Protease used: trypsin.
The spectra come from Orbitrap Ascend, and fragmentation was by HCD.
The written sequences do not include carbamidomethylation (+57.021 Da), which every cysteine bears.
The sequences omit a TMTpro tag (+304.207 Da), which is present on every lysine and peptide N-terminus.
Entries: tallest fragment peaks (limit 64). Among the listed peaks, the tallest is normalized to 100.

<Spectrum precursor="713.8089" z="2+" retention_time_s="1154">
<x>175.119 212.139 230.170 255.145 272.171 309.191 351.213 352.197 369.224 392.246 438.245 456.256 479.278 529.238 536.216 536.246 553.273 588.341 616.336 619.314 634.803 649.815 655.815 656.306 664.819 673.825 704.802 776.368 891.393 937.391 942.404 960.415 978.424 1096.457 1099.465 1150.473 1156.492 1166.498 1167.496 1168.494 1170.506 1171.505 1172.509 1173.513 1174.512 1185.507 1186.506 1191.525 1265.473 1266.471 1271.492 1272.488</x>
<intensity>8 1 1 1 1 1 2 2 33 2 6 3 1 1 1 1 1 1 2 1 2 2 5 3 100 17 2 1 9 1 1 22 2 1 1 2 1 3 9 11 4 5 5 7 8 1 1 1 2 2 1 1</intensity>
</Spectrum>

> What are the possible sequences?
SSHCDS(ph)PPR - very strong, 99%

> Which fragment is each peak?
| m/z | ion |
|---|---|
| 175.119 | y1 |
| 255.145 | y2-NH3 |
| 272.171 | y2 |
| 351.213 | y3-H2O |
| 352.197 | y3-NH3 |
| 369.224 | y3 |
| 392.246 | b1 |
| 438.245 | y4-H3PO4 |
| 479.278 | b2 |
| 529.238 | b7-H3PO4²⁺ |
| 553.273 | y5-H3PO4 |
| 588.341 | a3 |
| 616.336 | b3 |
| 664.819 | parent-H3PO4²⁺ |
| 704.802 | parent-H2O²⁺ |
| 776.368 | b4 |
| 891.393 | b5 |
| 937.391 | y8-H3PO4 |
| 960.415 | b6-H3PO4 |

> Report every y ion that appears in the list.
y1, y2 and y3.